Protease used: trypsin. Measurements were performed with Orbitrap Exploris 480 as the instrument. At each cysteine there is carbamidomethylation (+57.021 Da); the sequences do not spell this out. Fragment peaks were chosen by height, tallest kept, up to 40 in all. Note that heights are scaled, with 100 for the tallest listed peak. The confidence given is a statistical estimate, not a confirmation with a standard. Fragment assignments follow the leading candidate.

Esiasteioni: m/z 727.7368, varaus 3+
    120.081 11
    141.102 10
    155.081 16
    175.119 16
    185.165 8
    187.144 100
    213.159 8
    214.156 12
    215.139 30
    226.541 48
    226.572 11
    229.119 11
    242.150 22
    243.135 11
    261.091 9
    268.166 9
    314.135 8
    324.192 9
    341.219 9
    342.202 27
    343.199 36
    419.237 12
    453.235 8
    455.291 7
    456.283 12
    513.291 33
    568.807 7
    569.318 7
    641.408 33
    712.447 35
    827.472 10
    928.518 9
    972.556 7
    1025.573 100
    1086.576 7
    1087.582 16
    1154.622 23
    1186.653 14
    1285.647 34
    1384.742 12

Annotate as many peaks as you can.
{"1025.573": "y10", "187.144": "a2", "343.199": "b3", "712.447": "y7", "1285.647": "y12", "641.408": "y6", "513.291": "y10++", "215.139": "b2", "342.202": "internal-LVE", "1154.622": "y11", "242.150": "internal-IQ", "155.081": "internal-PG", "175.119": "y1", "456.283": "b4", "214.156": "internal-IQ-CO", "243.135": "internal-EL", "229.119": "internal-VE", "827.472": "y8", "341.219": "internal-QLV", "261.091": "internal-ME", "928.518": "y9", "324.192": "internal-LVE-H2O", "213.159": "internal-LV", "185.165": "internal-LV-CO", "314.135": "internal-PTD", "568.807": "y11-H2O++"}

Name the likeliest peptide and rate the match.
TIQLVELVMEPTDAPGALKR
Estimated probability: 99%